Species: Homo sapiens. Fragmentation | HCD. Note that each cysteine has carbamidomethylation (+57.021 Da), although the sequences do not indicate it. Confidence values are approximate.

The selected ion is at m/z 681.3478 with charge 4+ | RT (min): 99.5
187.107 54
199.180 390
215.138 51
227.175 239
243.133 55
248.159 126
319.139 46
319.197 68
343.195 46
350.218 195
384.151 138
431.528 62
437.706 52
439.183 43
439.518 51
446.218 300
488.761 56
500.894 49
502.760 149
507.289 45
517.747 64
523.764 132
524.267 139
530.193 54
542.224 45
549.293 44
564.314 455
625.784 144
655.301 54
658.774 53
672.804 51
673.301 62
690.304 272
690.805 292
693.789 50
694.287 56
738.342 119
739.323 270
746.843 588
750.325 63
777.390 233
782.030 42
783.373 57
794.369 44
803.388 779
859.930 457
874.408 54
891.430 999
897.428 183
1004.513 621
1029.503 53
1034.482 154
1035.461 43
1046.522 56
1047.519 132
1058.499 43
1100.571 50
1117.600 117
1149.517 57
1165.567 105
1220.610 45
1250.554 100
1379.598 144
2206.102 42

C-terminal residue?
Lysine [K].

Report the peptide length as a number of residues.
Number of residues: 24.

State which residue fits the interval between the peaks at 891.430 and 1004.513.
Observed difference: 113.083. Matching residue: leucine or isoleucine (L/I). Residue mass: 113.084.

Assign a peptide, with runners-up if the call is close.
VIHPESNNLIIIETDHNAYTEATK (99%)

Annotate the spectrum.
199.18: int. LI-CO
215.14: int. IE-CO
227.18: int. LI
243.13: int. IE
248.16: y2
319.20: y3
350.22: b3
437.71: b8-NH3++
446.22: b8++
502.76: b9++
517.75: y9++
625.78: y11++
655.30: int. PESNNL
690.30: y12++
690.81: y12++ iso1
746.84: y13++
777.39: b7
803.39: y14++
859.93: y15++
874.41: b8-NH3
891.43: b8
897.43: y8
1004.51: b9
1034.48: y9
1100.57: b10-NH3
1117.60: b10
1149.52: y10
1250.55: y11
1379.60: y12

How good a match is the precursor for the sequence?
The theoretical m/z is 681.3475, which gives an error of +0.4 ppm.

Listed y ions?
y2, y3, y8, y9, y10, y11, y12, y13, y14 and y15.